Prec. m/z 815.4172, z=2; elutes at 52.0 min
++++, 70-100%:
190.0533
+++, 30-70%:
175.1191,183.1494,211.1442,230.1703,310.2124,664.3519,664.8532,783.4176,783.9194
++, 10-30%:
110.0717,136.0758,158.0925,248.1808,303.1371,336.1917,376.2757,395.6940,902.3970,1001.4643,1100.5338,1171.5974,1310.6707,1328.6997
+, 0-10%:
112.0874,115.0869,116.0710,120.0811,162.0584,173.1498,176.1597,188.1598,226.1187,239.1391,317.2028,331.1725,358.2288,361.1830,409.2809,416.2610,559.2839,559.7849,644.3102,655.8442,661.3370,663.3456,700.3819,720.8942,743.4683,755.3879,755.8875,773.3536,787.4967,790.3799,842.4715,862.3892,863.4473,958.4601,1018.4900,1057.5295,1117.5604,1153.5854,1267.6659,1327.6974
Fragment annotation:
- y1, 175.1191
- y3, 361.1830
- y6, 661.3370
- y7, 790.3799
- y7++, 395.6940
- y9, 1018.4900
- y10, 1117.5604
- y10++, 559.2839
- y12, 1327.6974
- y12++, 664.3519
- y13++, 720.8942
- b1, 190.0533
- b2, 303.1371
- y1-NH3, 158.0925
- y6-NH3, 644.3102
- y7-NH3, 773.3536
- y8-NH3, 902.3970
- y9-NH3, 1001.4643
- y10-NH3, 1100.5338
- y12-NH3, 1310.6707
- y12-NH3++, 655.8442
- b2-CH4SO, 239.1391
- b3-CH4SO, 336.1917
- a1, 162.0584
- precursor-CH4SO++, 783.4176
- internal PIV, 310.2124
- internal PIVV, 409.2809
- imm R-NH3, 112.0874
- y10++ M+1, 559.7849
- y12++ M+1, 664.8532
- precursor-CH4SO++ M+1, 783.9194
- y12 M+1, 1328.6997
Interpretation: [Acetyl]-M[Oxidation]IPIVVEESGRGER, probability 99%
Modified residues: acetylation on the N-terminus and oxidation on M1 | Elemental formula: C68H116N20O24S | Mass error: +0.4 ppm | Cleavages seen: 8 of 13 | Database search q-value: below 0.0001 | Protein match: ATP-dependent Clp protease proteolytic subunit 1 (clpP1, P54415) | Protein positions: 1-14 | Measured neutral mass: 1628.820 Da

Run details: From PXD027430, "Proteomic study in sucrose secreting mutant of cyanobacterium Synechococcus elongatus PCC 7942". Organism: Synechococcus elongatus PCC 7942 = FACHB-805. Sample conditions: strain: PCC 7942. Digest: trypsin. Acquired on Q Exactive HF.